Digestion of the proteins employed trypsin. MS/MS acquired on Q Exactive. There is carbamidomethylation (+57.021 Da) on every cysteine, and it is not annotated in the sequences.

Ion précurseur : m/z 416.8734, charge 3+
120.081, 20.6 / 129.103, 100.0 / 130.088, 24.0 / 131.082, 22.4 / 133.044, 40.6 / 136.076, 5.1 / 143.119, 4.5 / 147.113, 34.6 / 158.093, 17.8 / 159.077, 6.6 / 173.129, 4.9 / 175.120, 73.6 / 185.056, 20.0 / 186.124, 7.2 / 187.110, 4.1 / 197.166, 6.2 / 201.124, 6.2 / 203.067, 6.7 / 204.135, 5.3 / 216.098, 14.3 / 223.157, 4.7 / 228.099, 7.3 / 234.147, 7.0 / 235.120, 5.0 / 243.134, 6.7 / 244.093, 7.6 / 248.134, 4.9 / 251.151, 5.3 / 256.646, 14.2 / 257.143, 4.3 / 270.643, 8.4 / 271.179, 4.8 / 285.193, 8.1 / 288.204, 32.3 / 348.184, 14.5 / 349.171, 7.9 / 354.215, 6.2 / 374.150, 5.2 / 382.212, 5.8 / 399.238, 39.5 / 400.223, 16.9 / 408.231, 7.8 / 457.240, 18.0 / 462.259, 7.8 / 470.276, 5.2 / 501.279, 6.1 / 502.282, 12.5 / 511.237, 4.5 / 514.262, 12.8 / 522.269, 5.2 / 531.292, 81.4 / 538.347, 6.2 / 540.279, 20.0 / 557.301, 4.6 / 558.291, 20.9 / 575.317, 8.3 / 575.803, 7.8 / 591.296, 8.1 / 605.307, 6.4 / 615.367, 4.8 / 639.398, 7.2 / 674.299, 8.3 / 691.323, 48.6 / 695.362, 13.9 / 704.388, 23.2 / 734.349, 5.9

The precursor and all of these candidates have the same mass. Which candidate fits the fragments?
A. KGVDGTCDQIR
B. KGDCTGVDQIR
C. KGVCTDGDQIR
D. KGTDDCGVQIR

(A)

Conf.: high
Peak labels:
| m/z | ion |
|---|---|
| 531.29 | y4 |
| 175.12 | y1 |
| 691.32 | y5 |
| 133.04 | Imm-C(cam) |
| 399.24 | y3-NH3 |
| 288.20 | y2 |
| 131.08 | GT-CO internal |
| 558.29 | b6 |
| 540.28 | b6-H2O |
| 457.24 | b5 |
| 158.09 | y1-NH3 |
| 400.22 | b4 |
| 216.10 | DQ-CO internal |
| 514.26 | y4-NH3 |
| 270.64 | b6-H2O++ |
| 674.30 | y5-NH3 |
| 285.19 | b3 |
| 244.09 | DQ internal |
| 186.12 | b2 |
| 159.08 | GT internal |
| 382.21 | b4-H2O |
| 271.18 | y2-NH3 |
| 257.14 | y4-H2O++ |